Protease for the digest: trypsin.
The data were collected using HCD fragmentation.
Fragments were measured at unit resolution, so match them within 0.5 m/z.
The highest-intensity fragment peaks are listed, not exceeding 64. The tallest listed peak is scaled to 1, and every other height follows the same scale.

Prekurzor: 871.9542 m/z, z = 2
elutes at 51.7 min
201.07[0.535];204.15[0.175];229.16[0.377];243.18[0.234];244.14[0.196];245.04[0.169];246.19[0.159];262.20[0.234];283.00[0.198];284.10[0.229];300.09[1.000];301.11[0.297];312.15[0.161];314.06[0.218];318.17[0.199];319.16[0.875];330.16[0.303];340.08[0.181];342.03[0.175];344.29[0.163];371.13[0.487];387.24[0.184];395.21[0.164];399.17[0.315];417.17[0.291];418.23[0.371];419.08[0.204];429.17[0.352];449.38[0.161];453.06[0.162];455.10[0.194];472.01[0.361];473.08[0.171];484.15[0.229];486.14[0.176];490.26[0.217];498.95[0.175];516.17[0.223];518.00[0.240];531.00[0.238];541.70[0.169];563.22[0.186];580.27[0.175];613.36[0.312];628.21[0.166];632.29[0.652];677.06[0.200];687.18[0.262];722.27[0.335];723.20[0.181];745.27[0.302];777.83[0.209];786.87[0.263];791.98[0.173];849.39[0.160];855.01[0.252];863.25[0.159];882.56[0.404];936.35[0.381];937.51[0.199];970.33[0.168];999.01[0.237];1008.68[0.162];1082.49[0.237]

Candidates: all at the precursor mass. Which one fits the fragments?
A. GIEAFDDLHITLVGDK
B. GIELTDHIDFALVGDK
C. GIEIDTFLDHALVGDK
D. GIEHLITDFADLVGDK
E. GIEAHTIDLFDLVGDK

Candidate A.

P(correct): 99%
Peak annotations: {"b3": 300.09, "y3": 319.16, "y6": 632.29, "b4": 371.13, "y8": 882.56, "y4": 418.23, "y13++": 722.27, "y11++": 613.36, "y7": 745.27, "y14++": 786.87, "y2": 262.20, "a5": 490.26}